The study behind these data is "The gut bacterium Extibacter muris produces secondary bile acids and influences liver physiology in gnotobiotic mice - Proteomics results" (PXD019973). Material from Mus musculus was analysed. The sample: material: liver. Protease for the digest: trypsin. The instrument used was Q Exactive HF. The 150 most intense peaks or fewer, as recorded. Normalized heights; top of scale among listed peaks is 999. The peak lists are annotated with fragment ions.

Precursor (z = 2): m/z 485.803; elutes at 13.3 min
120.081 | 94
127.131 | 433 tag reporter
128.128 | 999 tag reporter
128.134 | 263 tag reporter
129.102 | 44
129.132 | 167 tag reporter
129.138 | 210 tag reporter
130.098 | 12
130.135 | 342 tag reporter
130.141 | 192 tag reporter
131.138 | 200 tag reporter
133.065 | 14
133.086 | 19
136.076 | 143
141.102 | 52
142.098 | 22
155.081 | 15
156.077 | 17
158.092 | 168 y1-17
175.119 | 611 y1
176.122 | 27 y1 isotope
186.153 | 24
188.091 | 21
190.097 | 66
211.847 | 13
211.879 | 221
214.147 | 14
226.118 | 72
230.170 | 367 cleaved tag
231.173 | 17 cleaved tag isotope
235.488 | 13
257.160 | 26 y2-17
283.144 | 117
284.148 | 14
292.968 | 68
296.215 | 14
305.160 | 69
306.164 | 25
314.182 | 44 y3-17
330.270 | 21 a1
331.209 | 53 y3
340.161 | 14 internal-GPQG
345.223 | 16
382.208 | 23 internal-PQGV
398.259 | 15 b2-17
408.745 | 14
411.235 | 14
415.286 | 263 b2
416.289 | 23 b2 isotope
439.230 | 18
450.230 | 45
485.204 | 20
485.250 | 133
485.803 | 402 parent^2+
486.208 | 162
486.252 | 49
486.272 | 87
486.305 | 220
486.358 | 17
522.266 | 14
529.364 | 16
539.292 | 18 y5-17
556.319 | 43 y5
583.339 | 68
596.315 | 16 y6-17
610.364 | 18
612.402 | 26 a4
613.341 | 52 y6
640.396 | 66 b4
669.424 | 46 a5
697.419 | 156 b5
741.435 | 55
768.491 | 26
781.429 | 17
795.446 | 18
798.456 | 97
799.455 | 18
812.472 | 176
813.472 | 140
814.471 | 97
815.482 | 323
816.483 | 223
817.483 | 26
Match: [+229.1629]-KGPQGVR (0.40) / K[+229.1629]GPQGVR (0.30)